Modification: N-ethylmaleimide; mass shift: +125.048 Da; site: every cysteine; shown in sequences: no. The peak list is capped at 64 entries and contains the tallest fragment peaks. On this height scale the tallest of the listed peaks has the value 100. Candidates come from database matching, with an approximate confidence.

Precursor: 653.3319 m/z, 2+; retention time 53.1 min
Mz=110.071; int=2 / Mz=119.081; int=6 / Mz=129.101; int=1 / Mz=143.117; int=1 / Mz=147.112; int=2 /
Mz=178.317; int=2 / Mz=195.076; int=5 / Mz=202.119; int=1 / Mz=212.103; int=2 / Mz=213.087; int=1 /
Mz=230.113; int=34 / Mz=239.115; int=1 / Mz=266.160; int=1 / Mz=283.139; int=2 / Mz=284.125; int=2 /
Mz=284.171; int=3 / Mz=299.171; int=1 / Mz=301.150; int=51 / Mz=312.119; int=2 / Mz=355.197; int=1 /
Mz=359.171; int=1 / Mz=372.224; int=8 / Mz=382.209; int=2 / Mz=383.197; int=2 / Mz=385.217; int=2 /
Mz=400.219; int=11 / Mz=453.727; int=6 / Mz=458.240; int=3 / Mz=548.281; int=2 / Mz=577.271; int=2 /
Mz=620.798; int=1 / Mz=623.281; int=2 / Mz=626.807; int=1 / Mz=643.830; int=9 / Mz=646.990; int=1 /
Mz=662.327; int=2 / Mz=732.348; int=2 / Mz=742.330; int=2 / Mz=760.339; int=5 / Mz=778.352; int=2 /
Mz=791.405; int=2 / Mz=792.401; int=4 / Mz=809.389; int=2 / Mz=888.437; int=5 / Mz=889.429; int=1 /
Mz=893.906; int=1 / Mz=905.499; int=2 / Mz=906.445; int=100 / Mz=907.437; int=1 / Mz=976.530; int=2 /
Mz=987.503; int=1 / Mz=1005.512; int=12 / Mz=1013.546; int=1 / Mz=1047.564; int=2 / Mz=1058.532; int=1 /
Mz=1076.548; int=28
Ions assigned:
110.07 → imm H
129.10 → y1-H2O
147.11 → y1
202.12 → a2
212.10 → b2-H2O
213.09 → b2-NH3
230.11 → b2
239.12 → int. TH
266.16 → y2-H2O
283.14 → b3-H2O
284.13 → b3-NH3
284.17 → y2
299.17 → int. QAV
301.15 → b3
359.17 → int. PFN
372.22 → a4
382.21 → b4-H2O
385.22 → y3
400.22 → b4
453.73 → y7²⁺
458.24 → int. VPFN
548.28 → y4
623.28 → int. PFNYT
662.33 → y5
760.34 → int. PFNYTH
809.39 → y6
888.44 → y7-H2O
906.45 → y7
987.50 → y8-H2O
1005.51 → y8
1058.53 → y9-H2O
1076.55 → y9
Rank 1: TQAVPFNYTHK
Probability correct: 99%
Calculated mass: 1304.6513 Da
Precursor error: -1.6 ppm
Termini: one end was not made by the enzyme
Residues whose order the peaks leave open: T1-Q2

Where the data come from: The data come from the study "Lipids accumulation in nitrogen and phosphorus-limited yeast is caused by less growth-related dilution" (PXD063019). Species in the dataset: Yarrowia lipolytica and Rhodotorula toruloides. Sample conditions: strain: IFO0880; material: cells; method: label-free data-dependent acquisition, Orbitrap Fusion Lumos. For digestion, trypsin was used. Spectra were acquired by HCD fragmentation.